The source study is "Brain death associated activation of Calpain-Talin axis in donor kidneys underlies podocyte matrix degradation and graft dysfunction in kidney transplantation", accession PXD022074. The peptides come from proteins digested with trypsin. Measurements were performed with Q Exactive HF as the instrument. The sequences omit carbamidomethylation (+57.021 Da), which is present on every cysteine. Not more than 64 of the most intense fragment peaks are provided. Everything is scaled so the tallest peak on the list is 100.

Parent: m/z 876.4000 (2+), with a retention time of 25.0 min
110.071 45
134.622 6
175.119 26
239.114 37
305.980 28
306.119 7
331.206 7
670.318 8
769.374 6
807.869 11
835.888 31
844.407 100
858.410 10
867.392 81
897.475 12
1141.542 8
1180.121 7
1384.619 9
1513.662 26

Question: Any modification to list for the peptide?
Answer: No, there is none to report.

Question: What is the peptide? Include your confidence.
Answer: HTENEEDKVSSSSFR
Assignment confidence: 0.99

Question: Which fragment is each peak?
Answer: 110.071 imm(H); 175.119 y1; 239.114 b2; 670.318 y6; 769.374 y7; 807.869 y14++; 867.392 p-H2O++; 897.475 y8; 1141.542 y10; 1384.619 y12; 1513.662 y13

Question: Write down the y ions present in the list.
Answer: y1, y6, y7, y8, y10, y12, y13 and y14.